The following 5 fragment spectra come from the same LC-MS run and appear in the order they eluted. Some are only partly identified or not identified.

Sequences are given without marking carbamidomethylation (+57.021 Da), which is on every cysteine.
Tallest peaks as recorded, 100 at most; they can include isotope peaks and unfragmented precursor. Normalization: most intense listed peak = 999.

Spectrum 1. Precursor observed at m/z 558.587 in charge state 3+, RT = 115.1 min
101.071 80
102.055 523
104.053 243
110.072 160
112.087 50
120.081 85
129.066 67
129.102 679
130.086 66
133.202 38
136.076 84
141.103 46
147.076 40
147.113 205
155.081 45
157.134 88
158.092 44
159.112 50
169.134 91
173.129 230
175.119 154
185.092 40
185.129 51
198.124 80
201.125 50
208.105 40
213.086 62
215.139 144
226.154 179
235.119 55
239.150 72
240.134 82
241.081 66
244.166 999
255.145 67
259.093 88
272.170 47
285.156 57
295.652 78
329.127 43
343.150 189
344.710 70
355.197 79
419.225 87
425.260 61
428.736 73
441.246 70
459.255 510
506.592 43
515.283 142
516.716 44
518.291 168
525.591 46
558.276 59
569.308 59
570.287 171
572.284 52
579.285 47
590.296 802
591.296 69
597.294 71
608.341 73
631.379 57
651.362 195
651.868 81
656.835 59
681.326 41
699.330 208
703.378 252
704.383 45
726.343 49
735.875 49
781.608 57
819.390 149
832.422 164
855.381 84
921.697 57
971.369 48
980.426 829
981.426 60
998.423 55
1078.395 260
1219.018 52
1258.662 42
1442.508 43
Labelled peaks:
mz,ion
147.113,y1
244.166,y2
459.255,y4
590.296,y5
295.652,y5(2+)
703.378,y6
832.422,y7
971.369,b9
129.102,y1-H2O
130.086,y1-NH3
226.154,y2-H2O
355.197,y3-NH3
441.246,y4-H2O
572.284,y5-H2O
147.076,a2
101.071,immonium Q
102.055,immonium E
104.053,immonium M
591.296,y5 M+1
704.383,y6 M+1
Sequence: SSSKGS[Phospho]VEEIMSQPK
Confidence: long shot, 35%
Alternatives: SS[Phospho]SKGSVEEIMSQPK (long shot, 20%); SSS[Phospho]KGSVEEIMSQPK (long shot, 20%); S[Phospho]SSKGSVEEIMSQPK (long shot, 10%)
The peaks do not settle the modification site.

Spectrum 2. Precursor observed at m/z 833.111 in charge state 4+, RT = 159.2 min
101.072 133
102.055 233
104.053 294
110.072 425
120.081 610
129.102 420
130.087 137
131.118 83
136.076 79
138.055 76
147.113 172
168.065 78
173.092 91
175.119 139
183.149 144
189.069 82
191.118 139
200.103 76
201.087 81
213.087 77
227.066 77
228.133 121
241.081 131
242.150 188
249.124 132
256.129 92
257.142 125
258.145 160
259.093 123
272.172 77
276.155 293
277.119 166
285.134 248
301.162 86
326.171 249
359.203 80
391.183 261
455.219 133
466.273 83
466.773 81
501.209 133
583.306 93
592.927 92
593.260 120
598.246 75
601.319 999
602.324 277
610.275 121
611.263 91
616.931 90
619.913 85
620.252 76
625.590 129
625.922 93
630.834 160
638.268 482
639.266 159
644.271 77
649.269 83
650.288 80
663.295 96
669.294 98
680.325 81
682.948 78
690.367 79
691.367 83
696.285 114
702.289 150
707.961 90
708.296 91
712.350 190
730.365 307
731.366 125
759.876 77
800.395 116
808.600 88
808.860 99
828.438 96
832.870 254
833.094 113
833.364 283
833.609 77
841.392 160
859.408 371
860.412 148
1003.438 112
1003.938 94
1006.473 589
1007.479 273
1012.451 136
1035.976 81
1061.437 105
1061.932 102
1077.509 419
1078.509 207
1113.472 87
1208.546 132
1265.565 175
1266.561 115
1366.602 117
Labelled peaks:
mz,ion
147.113,y1
276.155,y2
391.183,y3
601.319,y5
301.162,y5(2+)
730.365,y6
859.408,y7
1006.473,y8
1077.509,y9
1208.546,y10
1265.565,y11
285.134,b2
501.209,b4
638.268,b5
1061.437,b19(2+)
707.961,b19(3+)
129.102,y1-H2O
130.087,y1-NH3
258.145,y2-H2O
583.306,y5-H2O
712.350,y6-H2O
841.392,y7-H2O
1012.451,b19-H3PO4(2+)
257.142,a2
610.275,a5
173.092,internal-TA
189.069,internal-GM
200.103,internal-AQ
241.081,internal-EE-H2O
249.124,internal-FE-CO
259.093,internal-EE
277.119,internal-FE
326.171,internal-PID
101.072,immonium Q
102.055,immonium E
104.053,immonium M
110.072,immonium H
120.081,immonium F
602.324,y5 M+1
639.266,b5 M+1
708.296,b19(3+) M+1
731.366,y6 M+1
860.412,y7 M+1
1007.479,y8 M+1
1061.932,b19(2+) M+1
1078.509,y9 M+1
1266.561,y11 M+1
Sequence: HFSEHPSTS[Phospho]KMNAQETATGMAFEEPIDEK
Confidence: long shot, 35%
Alternatives: HFSEHPSTSKMNAQET[Phospho]ATGMAFEEPIDEK (long shot, 25%); HFSEHPST[Phospho]SKMNAQETATGMAFEEPIDEK (long shot, 25%); HFSEHPS[Phospho]TSKMNAQETATGMAFEEPIDEK (long shot, 15%)
The peaks do not settle the modification site.

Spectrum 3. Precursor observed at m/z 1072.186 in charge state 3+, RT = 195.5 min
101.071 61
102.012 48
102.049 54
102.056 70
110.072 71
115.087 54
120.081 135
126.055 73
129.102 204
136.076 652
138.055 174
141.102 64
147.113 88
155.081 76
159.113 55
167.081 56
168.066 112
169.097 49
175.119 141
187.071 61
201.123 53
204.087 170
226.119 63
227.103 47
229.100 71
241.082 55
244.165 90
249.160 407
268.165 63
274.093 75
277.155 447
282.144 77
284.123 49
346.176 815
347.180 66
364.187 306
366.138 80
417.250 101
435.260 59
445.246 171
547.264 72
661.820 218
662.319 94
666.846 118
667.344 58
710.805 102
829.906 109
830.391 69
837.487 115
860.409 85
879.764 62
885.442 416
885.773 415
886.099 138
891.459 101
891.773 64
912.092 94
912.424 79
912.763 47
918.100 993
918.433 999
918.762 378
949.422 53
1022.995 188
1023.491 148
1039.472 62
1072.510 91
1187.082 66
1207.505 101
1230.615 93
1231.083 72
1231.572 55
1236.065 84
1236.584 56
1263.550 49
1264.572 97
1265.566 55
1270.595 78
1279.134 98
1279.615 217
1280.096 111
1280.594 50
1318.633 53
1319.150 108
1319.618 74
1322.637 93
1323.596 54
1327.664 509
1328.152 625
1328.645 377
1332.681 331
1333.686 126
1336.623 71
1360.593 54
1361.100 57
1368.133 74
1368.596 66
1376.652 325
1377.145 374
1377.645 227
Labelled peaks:
mz,ion
175.119,y1
837.487,y7
1332.681,y12
666.846,y12(2+)
1236.065,y22(2+)
1279.615,y23(2+)
1376.652,y25(2+)
277.155,b2
364.187,b3
1187.082,y22-H3PO4(2+)
1230.615,y23-H3PO4(2+)
1270.595,y23-H2O(2+)
1279.134,y24-H3PO4(2+)
1319.618,y24-NH3(2+)
1327.664,y25-H3PO4(2+)
1368.133,y25-NH3(2+)
346.176,b3-H2O
445.246,b4-H2O
249.160,a2
187.071,internal-EG
201.123,internal-LS
227.103,internal-PE
282.144,internal-PPS
284.123,internal-PEG
102.056,immonium E
120.081,immonium F
136.076,immonium Y
347.180,b3-H2O M+1
667.344,y12(2+) M+1
1333.686,y12 M+1
1377.145,y25(2+) M+1
1377.645,y25(2+) M+2
Sequence: YLSVPPSPNISTSESRS[Phospho]PPEGDTTLFLSR
Confidence: toss-up, 40%
Alternatives: YLSVPPSPNIS[Phospho]TSESRSPPEGDTTLFLSR (long shot, 15%); YLSVPPSPNISTSES[Phospho]RSPPEGDTTLFLSR (long shot, 15%); YLSVPPSPNISTS[Phospho]ESRSPPEGDTTLFLSR (long shot, 10%)
The peaks do not settle the modification site.

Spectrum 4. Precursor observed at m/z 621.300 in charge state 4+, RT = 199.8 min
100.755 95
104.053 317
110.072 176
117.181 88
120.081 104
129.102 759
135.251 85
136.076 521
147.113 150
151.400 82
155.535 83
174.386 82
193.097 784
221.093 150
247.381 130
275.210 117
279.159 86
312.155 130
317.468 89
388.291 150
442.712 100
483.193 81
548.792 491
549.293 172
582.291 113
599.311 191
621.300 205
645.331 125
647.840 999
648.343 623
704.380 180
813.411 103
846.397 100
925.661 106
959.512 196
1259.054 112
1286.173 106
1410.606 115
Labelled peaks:
mz,ion
147.113,y1
275.210,y2
388.291,y3
959.512,y9
548.792,y10(2+)
599.311,y11(2+)
647.840,y12(2+)
704.380,y13(2+)
813.411,y15(2+)
221.093,b2
129.102,y1-H2O
645.331,b6-H3PO4
846.397,b8-H3PO4
193.097,a2
621.300,prec(4+)
104.053,immonium M
110.072,immonium H
136.076,immonium Y
549.293,y10(2+) M+1
648.343,y12(2+) M+1
Sequence: GYLT[Phospho]DLNSMIPTHGGDINDIKK
Confidence: very likely, 85%
Alternatives: GYLTDLNS[Phospho]MIPTHGGDINDIKK (long shot, 10%)
The peaks do not settle the modification site.

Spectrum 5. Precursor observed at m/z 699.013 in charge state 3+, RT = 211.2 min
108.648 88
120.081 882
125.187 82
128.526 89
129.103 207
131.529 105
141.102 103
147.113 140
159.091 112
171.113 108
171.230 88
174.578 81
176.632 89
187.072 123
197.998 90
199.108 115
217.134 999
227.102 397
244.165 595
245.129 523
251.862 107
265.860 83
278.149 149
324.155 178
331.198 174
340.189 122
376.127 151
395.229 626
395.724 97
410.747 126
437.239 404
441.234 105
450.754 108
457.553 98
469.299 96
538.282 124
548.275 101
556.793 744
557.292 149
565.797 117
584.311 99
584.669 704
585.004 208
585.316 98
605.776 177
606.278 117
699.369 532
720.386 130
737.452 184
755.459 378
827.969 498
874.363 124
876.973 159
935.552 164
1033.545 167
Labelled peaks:
mz,ion
147.113,y1
244.165,y2
331.198,y3
755.459,y7
1033.545,y9
565.797,y10(2+)
245.129,b2
584.311,b5
129.103,y1-H2O
737.452,y7-H2O
935.552,y9-H3PO4
556.793,y10-H2O(2+)
876.973,y16-H3PO4(2+)
217.134,a2
171.113,internal-PT-CO
199.108,internal-PT
227.102,internal-PE
324.155,internal-PPE
340.189,internal-PEI
376.127,internal-T[Phospho]PP
437.239,internal-PPEI
441.234,internal-PEIT
120.081,immonium F
557.292,y10-H2O(2+) M+1
Sequence: FPPEITVT[Phospho]PPT[Phospho]PTLLSPK
Confidence: likely, 70%
Alternatives: FPPEIT[Phospho]VTPPT[Phospho]PTLLSPK (long shot, 10%); FPPEITVT[Phospho]PPTPT[Phospho]LLSPK (long shot, 5%)
The peaks do not settle the modification site.

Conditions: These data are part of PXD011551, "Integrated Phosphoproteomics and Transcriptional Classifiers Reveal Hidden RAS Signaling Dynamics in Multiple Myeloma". In terms of species, the sample is from Homo sapiens. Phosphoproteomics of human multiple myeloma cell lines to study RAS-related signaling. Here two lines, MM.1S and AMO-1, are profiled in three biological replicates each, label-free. Recorded for this sample: health: multiple myeloma; strain: MM.1S; extract: phosphopeptide enrichment (Fe3+-IMAC). Cleaved with trypsin. Spectra were acquired by HCD fragmentation; the instrument was Q Exactive Plus.